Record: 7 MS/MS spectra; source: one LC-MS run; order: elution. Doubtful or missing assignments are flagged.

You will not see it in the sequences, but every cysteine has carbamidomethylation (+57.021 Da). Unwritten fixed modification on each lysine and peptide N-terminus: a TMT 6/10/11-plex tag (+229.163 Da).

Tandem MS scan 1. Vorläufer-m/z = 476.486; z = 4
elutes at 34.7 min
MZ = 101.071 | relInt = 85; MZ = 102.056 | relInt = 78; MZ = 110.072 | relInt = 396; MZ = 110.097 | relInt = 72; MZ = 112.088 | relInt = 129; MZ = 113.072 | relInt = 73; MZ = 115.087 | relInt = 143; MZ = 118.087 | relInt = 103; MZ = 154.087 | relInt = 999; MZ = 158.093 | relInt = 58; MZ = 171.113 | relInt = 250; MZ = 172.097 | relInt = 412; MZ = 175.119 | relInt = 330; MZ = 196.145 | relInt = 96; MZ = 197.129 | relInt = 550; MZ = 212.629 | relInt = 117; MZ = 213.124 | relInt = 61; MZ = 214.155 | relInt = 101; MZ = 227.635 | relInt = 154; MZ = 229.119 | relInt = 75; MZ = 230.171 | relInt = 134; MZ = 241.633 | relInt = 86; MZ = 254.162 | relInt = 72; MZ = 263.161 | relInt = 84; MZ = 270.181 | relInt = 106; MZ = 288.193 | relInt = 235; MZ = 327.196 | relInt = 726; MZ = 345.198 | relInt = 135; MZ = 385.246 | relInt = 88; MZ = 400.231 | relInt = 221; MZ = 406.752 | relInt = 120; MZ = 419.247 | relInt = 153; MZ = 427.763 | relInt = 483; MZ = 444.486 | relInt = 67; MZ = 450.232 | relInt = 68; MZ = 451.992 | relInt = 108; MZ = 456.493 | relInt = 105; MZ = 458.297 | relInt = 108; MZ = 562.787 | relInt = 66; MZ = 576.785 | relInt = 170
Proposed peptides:
  DHSSSRPSS[+79.9663]PRPQR | strong
Bond coverage: 6 of 13
Protein match: BTB/POZ domain-containing protein 10 (Btbd10, Q80X66)
Residues whose order the peaks leave open: S3-R6, P7-S9, P10-R11, P12-Q13
Ion assignments: 175.12 -> y1 | 400.23 -> y3 | 327.20 -> y5(2+) | 345.20 -> b1 | 241.63 -> b2(2+) | 450.23 -> b6(2+) | 158.09 -> y1-17 | 576.79 -> b9-98(2+) | 451.99 -> precursor-98(4+) | 101.07 -> Q immonium | 110.07 -> H immonium | 112.09 -> R-17 immonium | 230.17 -> cleaved tag

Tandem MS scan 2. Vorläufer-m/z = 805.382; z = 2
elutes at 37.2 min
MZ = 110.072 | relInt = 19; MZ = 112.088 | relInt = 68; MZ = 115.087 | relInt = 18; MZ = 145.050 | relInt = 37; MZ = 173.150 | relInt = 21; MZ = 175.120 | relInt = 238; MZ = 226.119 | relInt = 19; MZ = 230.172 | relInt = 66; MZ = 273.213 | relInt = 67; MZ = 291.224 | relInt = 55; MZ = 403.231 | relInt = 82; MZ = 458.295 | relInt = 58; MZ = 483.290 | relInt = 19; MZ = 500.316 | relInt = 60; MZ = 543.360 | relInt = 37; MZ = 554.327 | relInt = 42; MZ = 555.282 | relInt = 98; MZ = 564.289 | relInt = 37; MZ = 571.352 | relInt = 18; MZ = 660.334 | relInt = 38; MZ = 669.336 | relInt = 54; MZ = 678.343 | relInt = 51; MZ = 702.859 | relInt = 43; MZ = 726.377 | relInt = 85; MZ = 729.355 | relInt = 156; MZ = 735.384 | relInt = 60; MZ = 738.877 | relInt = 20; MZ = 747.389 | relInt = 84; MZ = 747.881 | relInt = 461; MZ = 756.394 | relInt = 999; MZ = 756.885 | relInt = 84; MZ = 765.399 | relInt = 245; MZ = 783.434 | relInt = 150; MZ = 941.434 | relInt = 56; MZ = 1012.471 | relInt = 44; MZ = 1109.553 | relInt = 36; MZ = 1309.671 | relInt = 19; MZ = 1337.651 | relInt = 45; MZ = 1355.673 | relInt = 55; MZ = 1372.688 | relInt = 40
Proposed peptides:
  NRAPDS[+79.9663]GAEVER | very strong
Bond coverage: 6 of 11
Protein match: Microtubule-associated protein 1A (Map1a, Q9QYR6)
Residues whose order the peaks leave open: N1-R2, P4-D5, G7-E9, V10-E11
Ion assignments: 175.12 -> y1 | 403.23 -> y3 | 660.33 -> y6 | 500.32 -> b2 | 571.35 -> b3 | 783.43 -> b5 | 729.36 -> y7-98 | 941.43 -> y9-98 | 1012.47 -> y10-98 | 483.29 -> b2-17 | 554.33 -> b3-17 | 1109.55 -> b9-98 | 555.28 -> b9-98(2+) | 669.34 -> b11-98(2+) | 543.36 -> a3 | 756.39 -> precursor-98(2+) | 112.09 -> R-17 immonium | 230.17 -> cleaved tag

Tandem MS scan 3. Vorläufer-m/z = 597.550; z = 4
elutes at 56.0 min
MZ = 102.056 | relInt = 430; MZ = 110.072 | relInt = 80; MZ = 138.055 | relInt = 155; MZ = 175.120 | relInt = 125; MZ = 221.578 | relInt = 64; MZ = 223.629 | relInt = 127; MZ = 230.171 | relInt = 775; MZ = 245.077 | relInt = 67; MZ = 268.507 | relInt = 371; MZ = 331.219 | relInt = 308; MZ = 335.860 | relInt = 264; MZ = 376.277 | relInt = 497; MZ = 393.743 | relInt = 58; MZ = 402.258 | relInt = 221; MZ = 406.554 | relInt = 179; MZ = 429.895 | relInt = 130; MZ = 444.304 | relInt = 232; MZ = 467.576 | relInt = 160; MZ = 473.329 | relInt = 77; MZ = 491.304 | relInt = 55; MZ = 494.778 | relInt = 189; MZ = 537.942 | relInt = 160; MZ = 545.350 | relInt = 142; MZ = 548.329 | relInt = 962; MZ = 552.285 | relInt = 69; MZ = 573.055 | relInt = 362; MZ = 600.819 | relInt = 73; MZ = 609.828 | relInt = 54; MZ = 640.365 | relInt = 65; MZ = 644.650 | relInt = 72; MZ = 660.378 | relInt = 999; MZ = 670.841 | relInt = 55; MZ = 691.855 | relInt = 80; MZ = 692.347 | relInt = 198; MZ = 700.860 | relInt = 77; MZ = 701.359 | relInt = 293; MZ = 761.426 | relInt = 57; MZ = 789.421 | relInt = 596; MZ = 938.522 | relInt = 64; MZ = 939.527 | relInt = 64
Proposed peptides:
  TLTDEVNS[+79.9663]PDSDRRDK isolated at M+1 | strong
Bond coverage: 10 of 15
Residues whose order the peaks leave open: V6-S8, P9-D10, S11-D12
Ion assignments: 376.28 -> y1 | 491.30 -> y2 | 402.26 -> y4(2+) | 268.51 -> y4(3+) | 335.86 -> y6(3+) | 406.55 -> y8(3+) | 331.22 -> b1 | 444.30 -> b2 | 545.35 -> b3 | 660.38 -> b4 | 789.42 -> b5 | 393.74 -> y4-17(2+) | 494.78 -> y6-17(2+) | 552.29 -> y7-17(2+) | 600.82 -> y8-17(2+) | 700.86 -> y10-98(2+) | 761.43 -> a5 | 245.08 -> internal DE | 102.06 -> E immonium | 230.17 -> cleaved tag | 701.36 -> y10-98(2+)+i

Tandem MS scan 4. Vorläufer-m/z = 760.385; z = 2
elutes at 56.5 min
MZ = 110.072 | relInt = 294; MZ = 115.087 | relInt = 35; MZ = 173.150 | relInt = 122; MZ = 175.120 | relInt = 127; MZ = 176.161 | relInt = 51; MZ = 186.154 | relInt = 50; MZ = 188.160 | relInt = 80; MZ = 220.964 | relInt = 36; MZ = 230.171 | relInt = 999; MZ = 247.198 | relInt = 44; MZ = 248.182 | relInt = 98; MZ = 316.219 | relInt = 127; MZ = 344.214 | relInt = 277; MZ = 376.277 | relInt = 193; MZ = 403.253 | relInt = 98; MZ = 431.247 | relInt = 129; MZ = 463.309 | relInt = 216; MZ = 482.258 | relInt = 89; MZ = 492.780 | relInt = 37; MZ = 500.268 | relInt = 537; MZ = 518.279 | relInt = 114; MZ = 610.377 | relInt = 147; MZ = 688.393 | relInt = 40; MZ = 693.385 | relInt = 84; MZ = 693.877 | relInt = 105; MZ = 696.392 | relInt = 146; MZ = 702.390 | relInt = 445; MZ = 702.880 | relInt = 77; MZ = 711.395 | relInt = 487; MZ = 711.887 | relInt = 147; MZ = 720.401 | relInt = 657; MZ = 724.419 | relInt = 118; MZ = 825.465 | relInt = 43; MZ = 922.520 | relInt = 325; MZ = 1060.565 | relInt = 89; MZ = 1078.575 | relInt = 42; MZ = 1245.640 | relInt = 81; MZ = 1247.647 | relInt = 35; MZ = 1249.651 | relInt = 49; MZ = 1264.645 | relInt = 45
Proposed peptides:
  NSS[+79.9663]PTNFSK | very strong
Bond coverage: 8 of 8
Protein match: Uncharacterized protein C7orf57 homolog (Gm11992, Q5SS90)
Residues whose order the peaks leave open: none
Ion assignments: 376.28 -> y1 | 463.31 -> y2 | 610.38 -> y3 | 724.42 -> y4 | 825.47 -> y5 | 922.52 -> y6 | 344.21 -> b1 | 431.25 -> b2 | 1078.58 -> y8-98 | 500.27 -> b3-98 | 316.22 -> a1 | 403.25 -> a2 | 711.40 -> precursor-98(2+) | 230.17 -> cleaved tag

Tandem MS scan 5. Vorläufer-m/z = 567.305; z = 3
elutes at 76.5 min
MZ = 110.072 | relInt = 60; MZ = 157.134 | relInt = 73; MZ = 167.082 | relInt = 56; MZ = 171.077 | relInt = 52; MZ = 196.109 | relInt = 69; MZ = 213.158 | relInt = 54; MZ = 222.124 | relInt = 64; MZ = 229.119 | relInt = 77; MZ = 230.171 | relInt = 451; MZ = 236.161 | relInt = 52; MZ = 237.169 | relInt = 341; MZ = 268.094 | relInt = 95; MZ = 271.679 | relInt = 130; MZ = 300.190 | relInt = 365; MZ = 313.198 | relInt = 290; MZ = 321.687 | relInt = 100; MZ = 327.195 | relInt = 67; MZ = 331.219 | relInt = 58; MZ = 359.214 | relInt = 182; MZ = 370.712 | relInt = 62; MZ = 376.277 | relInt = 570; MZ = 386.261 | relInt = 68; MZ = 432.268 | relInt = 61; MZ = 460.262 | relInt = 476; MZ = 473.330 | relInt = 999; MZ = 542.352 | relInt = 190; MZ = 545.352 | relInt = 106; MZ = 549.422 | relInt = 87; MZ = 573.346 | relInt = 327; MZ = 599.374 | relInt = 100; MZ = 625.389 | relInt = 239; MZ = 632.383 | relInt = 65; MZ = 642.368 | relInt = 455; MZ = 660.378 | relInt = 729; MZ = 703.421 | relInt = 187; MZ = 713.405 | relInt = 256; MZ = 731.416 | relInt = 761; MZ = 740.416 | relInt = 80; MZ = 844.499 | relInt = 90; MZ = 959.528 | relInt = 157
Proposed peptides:
  ETISAIDTS[+79.9663]PK | very strong
Bond coverage: 9 of 10
Protein match: Protein shisa-6 (Shisa6, Q3UH99)
Residues whose order the peaks leave open: T8-S9
Ion assignments: 376.28 -> y1 | 473.33 -> y2 | 237.17 -> y2(2+) | 359.21 -> b1 | 460.26 -> b2 | 573.35 -> b3 | 660.38 -> b4 | 731.42 -> b5 | 844.50 -> b6 | 959.53 -> b7 | 542.35 -> y3-98 | 271.68 -> y3-98(2+) | 642.37 -> b4-18 | 713.41 -> b5-18 | 331.22 -> a1 | 432.27 -> a2 | 545.35 -> a3 | 632.38 -> a4 | 703.42 -> a5 | 229.12 -> internal ID | 230.17 -> cleaved tag

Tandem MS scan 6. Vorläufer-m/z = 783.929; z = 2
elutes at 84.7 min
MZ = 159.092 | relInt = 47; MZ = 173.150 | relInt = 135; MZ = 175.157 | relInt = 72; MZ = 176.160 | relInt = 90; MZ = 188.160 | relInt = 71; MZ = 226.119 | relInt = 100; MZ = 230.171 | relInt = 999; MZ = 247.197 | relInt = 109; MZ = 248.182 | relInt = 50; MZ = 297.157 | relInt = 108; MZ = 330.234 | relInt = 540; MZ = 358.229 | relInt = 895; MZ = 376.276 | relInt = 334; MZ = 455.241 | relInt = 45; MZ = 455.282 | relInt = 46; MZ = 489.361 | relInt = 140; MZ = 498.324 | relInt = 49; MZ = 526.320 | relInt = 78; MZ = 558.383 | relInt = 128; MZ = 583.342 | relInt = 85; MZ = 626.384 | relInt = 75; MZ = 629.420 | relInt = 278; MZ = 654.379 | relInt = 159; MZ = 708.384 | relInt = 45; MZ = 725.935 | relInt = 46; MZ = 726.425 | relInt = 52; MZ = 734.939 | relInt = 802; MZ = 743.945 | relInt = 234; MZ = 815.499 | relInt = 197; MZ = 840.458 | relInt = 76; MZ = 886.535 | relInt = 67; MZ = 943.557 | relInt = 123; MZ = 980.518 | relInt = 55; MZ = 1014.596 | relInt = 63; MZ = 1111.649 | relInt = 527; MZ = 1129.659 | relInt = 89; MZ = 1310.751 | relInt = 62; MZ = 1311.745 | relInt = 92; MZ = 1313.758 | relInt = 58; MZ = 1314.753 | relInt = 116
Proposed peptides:
  QPAGAWAS[+79.9663]IK | very strong
Bond coverage: 8 of 9
Protein match: A-kinase anchor protein 5 (Akap5, D3YVF0)
Residues whose order the peaks leave open: A7-S8
Ion assignments: 376.28 -> y1 | 489.36 -> y2 | 358.23 -> b1 | 455.28 -> b2 | 526.32 -> b3 | 583.34 -> b4 | 654.38 -> b5 | 840.46 -> b6 | 558.38 -> y3-98 | 629.42 -> y4-98 | 815.50 -> y5-98 | 886.54 -> y6-98 | 943.56 -> y7-98 | 1014.60 -> y8-98 | 1111.65 -> y9-98 | 980.52 -> b8-98 | 330.23 -> a1 | 498.32 -> a3 | 626.38 -> a5 | 734.94 -> precursor-98(2+) | 226.12 -> internal PAG | 297.16 -> internal PAGA | 159.09 -> W immonium | 230.17 -> cleaved tag

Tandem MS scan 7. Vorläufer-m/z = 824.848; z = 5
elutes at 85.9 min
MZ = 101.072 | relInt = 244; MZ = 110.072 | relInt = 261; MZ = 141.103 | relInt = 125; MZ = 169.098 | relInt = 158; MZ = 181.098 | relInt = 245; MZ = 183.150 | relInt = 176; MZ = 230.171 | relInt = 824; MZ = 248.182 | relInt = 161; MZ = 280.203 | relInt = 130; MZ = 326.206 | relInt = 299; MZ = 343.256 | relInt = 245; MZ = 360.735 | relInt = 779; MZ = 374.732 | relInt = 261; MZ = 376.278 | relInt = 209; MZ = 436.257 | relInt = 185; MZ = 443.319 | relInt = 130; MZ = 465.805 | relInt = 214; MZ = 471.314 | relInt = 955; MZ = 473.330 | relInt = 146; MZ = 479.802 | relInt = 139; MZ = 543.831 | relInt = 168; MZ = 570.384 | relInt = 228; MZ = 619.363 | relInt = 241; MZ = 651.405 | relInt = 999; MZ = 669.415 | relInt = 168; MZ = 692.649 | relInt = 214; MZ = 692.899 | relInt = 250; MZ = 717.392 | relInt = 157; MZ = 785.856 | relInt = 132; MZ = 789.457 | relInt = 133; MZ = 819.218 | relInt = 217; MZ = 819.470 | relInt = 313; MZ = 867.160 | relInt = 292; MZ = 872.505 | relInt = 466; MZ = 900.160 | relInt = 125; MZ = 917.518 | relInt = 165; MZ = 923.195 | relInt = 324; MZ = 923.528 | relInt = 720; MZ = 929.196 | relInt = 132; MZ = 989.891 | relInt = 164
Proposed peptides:
  LQPT[+79.9663]PPIQAPAPKPTAAPRPLDRES[+79.9663]PGVENK | weak
  LQPTPPIQAPAPKPT[+79.9663]AAPRPLDRES[+79.9663]PGVENK | very weak
  LQPT[+79.9663]PPIQAPAPKPT[+79.9663]AAPRPLDRESPGVENK | very weak
Ion assignments for the leading candidate: 376.28 -> y1 | 619.36 -> y3 | 872.51 -> y6 | 343.26 -> b1 | 471.31 -> b2 | 651.41 -> b4-98 | 443.32 -> a2 | 436.26 -> internal PPIQ | 101.07 -> Q immonium | 230.17 -> cleaved tag

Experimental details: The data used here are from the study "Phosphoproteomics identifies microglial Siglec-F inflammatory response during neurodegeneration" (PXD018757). Origin (species): Mus musculus. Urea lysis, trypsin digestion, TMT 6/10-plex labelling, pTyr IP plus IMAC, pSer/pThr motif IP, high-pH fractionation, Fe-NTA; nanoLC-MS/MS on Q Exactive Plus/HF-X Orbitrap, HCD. Conditions of this sample: method: TMT labelled, phosphopeptide enrichment, LC-MS/MS. The protease used was trypsin. Ion dissociation was performed by HCD.